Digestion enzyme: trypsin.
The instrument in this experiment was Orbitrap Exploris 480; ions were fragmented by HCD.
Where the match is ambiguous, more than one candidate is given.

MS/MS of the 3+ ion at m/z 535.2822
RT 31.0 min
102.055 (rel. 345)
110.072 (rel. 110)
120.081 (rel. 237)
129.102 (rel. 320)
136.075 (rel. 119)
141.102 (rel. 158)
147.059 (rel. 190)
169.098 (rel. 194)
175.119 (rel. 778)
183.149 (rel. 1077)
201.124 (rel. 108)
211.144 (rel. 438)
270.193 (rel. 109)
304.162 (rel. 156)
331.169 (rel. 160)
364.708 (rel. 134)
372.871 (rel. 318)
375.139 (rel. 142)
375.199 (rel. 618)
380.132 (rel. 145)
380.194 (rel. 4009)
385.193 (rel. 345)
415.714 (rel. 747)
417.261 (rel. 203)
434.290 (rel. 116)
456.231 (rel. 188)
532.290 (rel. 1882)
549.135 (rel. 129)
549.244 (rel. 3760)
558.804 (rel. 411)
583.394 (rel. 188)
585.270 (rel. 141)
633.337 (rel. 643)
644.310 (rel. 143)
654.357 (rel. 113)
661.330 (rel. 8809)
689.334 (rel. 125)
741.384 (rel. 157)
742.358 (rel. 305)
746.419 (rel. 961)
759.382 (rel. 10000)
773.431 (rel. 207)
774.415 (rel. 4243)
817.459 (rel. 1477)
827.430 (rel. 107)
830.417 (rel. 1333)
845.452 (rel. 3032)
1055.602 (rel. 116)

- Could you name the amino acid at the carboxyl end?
  Arginine, symbol R.

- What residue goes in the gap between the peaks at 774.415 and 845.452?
  The interval measures 71.037 and matches alanine (A), residue mass 71.037.

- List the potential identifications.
  * RLFDEIAPLC[+71.0371]AER (confidence 90%)

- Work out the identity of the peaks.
  759.382 → y6
661.330 → b5
774.415 → b6
380.194 → y6^2
549.244 → y4
845.452 → b7
532.290 → b4
817.459 → a7
830.417 → y7
183.149 → internal PL-28
746.419 → a6
175.119 → y1
415.714 → y7^2
633.337 → a5
375.199 → y3
211.144 → internal PL
102.055 → immonium E
385.193 → internal PLC[+71.0371]
742.358 → y6-17
120.081 → immonium F
417.261 → b3
169.098 → internal AP
456.231 → internal APLC[+71.0371]
331.169 → b5^2
141.102 → internal AP-28
304.162 → y2
644.310 → b5-17
585.270 → internal PLC[+71.0371]AE
270.193 → b2